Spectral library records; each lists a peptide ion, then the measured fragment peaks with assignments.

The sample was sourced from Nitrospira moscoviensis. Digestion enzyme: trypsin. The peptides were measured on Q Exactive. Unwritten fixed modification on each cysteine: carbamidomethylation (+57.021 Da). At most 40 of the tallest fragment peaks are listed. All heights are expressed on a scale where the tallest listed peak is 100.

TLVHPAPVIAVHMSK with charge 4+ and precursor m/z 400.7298
187.143[100] a2
169.133[52]
237.134[49]
166.060[33]
785.429[30] y7
129.102[28] y1-18
197.127[26] b2-18
209.102[26]
672.346[26] y6
220.107[24]
204.134[24]
141.101[23]
502.237[21] y4
169.096[17]
308.169[16] internal AVH
120.080[16]
269.104[14]
209.138[14]
147.112[13] y1
350.217[13] internal LVH
491.277[13] y9^2
601.319[13]
130.086[13] y1-17
143.117[12]
215.138[11] b2
405.222[10] internal VHPA
518.305[10]
365.177[10] y3
714.427[9]
981.540[9] y9
192.076[8]
193.108[8]
136.075[8]
234.144[8] y2
372.201[7]
381.248[7] internal APVI
186.123[7]
884.495[7] y8
365.226[7]
451.261[7] b4
Conf.: near certain